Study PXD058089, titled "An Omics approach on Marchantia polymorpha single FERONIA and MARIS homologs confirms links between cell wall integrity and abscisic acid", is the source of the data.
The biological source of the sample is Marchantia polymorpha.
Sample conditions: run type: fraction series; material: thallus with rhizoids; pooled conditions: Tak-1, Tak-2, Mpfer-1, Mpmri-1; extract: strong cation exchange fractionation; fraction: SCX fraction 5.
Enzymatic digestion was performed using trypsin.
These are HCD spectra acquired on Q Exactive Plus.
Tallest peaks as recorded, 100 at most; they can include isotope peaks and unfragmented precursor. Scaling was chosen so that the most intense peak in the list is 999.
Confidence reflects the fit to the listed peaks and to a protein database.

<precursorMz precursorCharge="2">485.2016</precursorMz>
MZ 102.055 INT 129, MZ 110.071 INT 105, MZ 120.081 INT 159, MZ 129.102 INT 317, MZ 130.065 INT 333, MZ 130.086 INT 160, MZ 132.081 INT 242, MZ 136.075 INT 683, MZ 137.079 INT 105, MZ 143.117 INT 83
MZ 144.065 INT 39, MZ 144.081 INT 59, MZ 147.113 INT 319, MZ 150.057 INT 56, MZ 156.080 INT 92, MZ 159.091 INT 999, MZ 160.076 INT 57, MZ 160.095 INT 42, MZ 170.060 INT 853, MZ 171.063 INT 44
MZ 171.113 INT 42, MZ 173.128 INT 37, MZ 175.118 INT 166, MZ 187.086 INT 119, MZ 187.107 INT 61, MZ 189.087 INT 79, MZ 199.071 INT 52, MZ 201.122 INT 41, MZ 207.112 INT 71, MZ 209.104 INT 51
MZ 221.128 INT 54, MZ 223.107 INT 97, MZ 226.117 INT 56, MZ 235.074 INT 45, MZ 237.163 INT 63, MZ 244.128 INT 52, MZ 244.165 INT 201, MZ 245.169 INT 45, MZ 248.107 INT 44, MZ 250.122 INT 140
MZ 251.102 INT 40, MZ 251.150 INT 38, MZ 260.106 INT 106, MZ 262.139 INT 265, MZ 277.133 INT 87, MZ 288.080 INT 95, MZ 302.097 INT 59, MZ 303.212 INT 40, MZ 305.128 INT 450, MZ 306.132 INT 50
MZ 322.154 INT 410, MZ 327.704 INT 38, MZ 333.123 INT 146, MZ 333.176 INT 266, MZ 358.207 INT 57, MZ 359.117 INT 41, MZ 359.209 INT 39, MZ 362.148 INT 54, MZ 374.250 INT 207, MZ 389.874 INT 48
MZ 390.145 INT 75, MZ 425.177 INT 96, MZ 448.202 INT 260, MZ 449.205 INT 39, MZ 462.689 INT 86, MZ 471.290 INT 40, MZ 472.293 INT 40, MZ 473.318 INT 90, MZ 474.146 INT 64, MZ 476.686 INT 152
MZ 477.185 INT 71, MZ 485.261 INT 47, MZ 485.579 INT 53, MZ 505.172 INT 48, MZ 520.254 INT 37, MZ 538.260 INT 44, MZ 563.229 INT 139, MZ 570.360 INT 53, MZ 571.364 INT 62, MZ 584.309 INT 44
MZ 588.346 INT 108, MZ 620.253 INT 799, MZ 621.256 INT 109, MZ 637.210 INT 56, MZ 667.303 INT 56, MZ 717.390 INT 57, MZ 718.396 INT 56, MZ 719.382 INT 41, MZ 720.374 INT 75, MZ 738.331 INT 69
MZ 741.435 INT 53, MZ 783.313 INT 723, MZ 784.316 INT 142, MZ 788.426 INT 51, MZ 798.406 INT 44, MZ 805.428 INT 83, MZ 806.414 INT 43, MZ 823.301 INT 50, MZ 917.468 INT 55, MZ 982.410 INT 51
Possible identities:
1) WYGDDADK [0.99]
PTMs: none
Chemical formula: C43H56N10O16
Theoretical neutral mass: 968.3876 Da
Precursor error: +1.1 ppm
Explained intensity: 47%
Backbone bonds with an ion: 7 of 7
Measured neutral mass: 968.389 Da
Stretches of unproven order: none
Fragment assignments: 129.10 is y1-H2O, 130.09 is y1-NH3, 136.08 is immonium Y, 137.08 is immonium Y M+1, 147.11 is y1, 159.09 is immonium W, 160.10 is immonium W M+1, 244.13 is y2-H2O, 262.14 is y2, 288.08 is GDD internal, 302.10 is DDA internal, 322.15 is a2, 333.18 is y3, 359.12 is GDDA internal, 448.20 is y4, 449.21 is y4 M+1, 476.69 is prec-NH3++, 477.19 is prec-NH3++ M+1, 563.23 is y5, 620.25 is y6, 621.26 is y6 M+1, 783.31 is y7, 784.32 is y7 M+1
Apparently also in the isolation window: DTAHIEAEDVAKR/3 at m/z 485.58, with 175.12 is y1, 303.21 is y2, 374.25 is y3, 425.18 is b4, 473.32 is y4, 538.26 is b5, 588.35 is y5, 667.30 is b6, 717.39 is y6, 788.43 is y7, 917.47 is y8, 982.41 is b9